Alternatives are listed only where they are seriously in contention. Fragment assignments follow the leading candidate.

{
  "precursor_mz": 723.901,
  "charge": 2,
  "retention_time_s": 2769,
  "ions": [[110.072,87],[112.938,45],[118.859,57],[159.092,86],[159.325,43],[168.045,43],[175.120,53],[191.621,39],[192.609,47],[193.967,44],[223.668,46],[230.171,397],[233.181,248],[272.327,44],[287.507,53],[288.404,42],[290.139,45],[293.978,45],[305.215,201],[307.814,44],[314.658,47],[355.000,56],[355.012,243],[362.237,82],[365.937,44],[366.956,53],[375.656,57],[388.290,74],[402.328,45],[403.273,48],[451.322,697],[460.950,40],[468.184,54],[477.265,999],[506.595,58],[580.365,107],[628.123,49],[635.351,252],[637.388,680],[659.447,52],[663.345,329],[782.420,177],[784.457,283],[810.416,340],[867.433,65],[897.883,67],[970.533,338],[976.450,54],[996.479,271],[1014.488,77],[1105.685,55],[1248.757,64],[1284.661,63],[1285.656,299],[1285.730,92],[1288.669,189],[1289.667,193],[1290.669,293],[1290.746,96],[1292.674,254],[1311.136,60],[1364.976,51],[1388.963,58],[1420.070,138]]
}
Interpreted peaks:
y1 +K(tmtpro) 451.32
y2 +E 580.37
y3 +G 637.39
y4 +F 784.46
y5 +W 970.53
b1 +(tmtpro)-G 362.24
b2 +D 477.27
b3 +W 663.35
b4 +F 810.42
b5 +G 867.43
b6 +E 996.48
a3 635.35
a4 782.42
immonium W 159.09
intact tag 305.22
Assignment: (tmtpro)-GDWFGEK(tmtpro), very high
Chemical formula: C55[13C]14H101N11[15N]4O18 | Monoisotopic mass: 1445.7800 Da | Share of listed intensity explained: 52% | Protein match: cGMP-dependent protein kinase 1 (Prkg1, P0C605) | Protein positions: 287-293 | Organism: Mus musculus | Measured neutral mass: 1445.787 Da

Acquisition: The sample originates from Mus musculus. The peptides come from proteins digested with trypsin. Instrument = Q Exactive HF; fragmentation = HCD.